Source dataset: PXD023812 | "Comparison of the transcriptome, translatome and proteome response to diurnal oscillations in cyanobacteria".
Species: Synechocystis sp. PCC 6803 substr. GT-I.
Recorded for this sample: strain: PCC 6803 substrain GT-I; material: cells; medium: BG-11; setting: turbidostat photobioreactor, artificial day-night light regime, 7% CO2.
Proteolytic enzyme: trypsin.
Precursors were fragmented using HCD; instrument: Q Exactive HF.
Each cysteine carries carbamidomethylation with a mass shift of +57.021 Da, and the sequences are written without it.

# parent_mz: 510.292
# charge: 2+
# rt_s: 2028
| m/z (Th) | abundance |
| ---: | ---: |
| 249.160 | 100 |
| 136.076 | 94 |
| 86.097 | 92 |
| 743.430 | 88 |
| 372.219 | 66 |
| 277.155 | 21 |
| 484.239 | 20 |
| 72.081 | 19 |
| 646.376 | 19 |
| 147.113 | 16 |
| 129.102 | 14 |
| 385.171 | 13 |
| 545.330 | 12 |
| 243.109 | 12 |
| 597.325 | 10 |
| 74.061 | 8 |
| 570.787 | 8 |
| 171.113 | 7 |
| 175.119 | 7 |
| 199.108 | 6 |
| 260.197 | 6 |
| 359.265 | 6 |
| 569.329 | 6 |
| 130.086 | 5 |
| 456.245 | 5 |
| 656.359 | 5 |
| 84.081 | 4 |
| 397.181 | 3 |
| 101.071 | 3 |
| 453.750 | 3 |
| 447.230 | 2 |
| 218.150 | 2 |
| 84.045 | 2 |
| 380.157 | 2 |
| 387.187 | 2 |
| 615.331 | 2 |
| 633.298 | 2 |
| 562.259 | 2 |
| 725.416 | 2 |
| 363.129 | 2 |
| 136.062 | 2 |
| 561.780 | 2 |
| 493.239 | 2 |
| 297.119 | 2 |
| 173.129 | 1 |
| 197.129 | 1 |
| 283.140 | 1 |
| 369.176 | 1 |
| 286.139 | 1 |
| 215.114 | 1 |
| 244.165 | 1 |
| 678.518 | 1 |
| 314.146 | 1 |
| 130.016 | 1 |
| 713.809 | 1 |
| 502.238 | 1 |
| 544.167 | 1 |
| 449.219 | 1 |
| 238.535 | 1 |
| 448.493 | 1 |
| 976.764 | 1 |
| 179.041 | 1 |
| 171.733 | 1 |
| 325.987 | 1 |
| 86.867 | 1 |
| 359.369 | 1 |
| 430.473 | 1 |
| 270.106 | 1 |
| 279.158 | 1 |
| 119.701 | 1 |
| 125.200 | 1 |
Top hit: IYPTGEVLK (0.99)
Elemental formula: C48H78N10O14 | Explained intensity: 86% | Bond coverage: 7 of 8 | Observed mass: 1018.569 Da | Stretches of unproven order: G5-E6
Fragment ions: {"147.113": "y1", "260.197": "y2", "359.265": "y3", "545.330": "y5", "646.376": "y6", "743.430": "y7", "372.219": "y7++", "453.750": "y8++", "277.155": "b2", "129.102": "y1-H2O", "130.086": "y1-NH3", "725.416": "y7-H2O", "249.160": "a2", "171.113": "int PT-CO", "199.108": "int PT", "286.139": "int GEV", "385.171": "int PTGE", "387.187": "int TGEV", "484.239": "int PTGEV", "597.325": "int PTGEVL", "72.081": "imm(V)", "74.061": "imm(T)", "84.045": "imm(E-H2O)", "84.081": "imm(K-NH3)", "86.097": "imm(L/I)", "136.076": "imm(Y)"}